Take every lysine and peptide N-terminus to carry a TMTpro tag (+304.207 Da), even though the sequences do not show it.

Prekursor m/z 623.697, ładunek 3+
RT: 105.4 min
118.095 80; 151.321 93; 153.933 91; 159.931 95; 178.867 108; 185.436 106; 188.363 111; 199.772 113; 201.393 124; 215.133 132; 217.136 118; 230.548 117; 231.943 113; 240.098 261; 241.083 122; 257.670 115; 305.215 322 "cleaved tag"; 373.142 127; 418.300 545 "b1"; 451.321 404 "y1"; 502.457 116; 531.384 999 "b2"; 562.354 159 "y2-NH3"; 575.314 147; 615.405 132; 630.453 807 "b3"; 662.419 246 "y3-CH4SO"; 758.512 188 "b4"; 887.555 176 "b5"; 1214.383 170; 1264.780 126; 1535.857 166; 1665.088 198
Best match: LLVQEQQM[+15.9949]QK
Confidence: 99%
Alternatives: none
Modifications: oxidation on M8
Theoretical neutral mass: 1868.0687 Da
Matched intensity: 56%
Cleavages seen: 6 of 9
From protein: RAS protein activator like 2 (Rasal2, E9PW37)
Protein positions: 1161-1170
Organism: Mus musculus
Order taken from the database: Q6-Q9

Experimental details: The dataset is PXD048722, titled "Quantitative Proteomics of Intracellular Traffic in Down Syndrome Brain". organism=Mus musculus. Recorded for this sample: strain: Ts65Dn x B6C3F1 offspring; material: cerebral cortex synaptic fraction; extract: Triton-insoluble synaptic fraction. Digestion was done with trypsin. Run on Orbitrap Fusion.